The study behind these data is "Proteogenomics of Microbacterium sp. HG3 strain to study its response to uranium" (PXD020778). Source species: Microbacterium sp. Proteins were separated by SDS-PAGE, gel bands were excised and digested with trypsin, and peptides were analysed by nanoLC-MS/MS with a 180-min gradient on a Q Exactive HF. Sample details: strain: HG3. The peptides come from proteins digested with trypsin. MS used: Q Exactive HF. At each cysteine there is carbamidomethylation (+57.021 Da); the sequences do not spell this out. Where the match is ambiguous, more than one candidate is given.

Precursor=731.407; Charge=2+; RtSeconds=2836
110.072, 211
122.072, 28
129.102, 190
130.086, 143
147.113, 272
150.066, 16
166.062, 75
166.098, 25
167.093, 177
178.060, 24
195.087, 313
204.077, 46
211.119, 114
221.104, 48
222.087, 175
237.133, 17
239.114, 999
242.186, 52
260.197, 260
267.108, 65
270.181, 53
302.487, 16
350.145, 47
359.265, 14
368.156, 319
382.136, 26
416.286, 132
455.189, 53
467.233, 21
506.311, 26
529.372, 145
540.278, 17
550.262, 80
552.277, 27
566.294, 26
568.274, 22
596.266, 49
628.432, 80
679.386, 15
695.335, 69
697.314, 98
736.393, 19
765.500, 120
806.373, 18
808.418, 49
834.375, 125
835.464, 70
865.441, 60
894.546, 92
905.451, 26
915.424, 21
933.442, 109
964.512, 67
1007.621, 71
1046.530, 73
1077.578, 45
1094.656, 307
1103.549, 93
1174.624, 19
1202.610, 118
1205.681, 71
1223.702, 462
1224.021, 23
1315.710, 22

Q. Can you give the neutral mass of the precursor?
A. 1460.799 Da, i.e. (m/z − 1.00728) × 2.

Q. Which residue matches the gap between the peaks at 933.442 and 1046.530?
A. It works out to 113.088, which fits leucine or isoleucine (L/I) (residue mass 113.084).

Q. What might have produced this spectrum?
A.
1. THESLEHVLGVIK 99%

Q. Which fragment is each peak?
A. 110.072: imm(H); 129.102: y1-H2O; 130.086: y1-NH3; 147.113: y1; 211.119: a2; 221.104: b2-H2O; 237.133: internal HV; 239.114: b2; 242.186: y2-H2O; 260.197: y2; 267.108: internal HE; 270.181: internal VLG; 350.145: b3-H2O; 359.265: y3; 368.156: b3; 416.286: y4; 455.189: b4; 529.372: y5; 540.278: a5; 550.262: b5-H2O; 552.277: b10^2; 568.274: b5; 628.432: y6; 697.314: b6; 765.500: y7; 806.373: a7; 834.375: b7; 894.546: y8; 905.451: a8; 915.424: b8-H2O; 933.442: b8; 1007.621: y9; 1046.530: b9; 1094.656: y10; 1103.549: b10; 1174.624: a11; 1202.610: b11; 1205.681: y11-H2O; 1223.702: y11; 1315.710: b12

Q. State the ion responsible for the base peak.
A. m/z 239.114 is due to b2, that is, the first 2 residues (TH), charge 1+.

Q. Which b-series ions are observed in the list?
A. b2, b3, b4, b5, b6, b7, b8, b9, b10, b11 and b12.

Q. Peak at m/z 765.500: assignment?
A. The ion y7 accounts for m/z 765.500: the last 7 residues (HVLGVIK), charge 1+.

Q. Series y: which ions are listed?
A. y1, y2, y3, y4, y5, y6, y7, y8, y9, y10 and y11.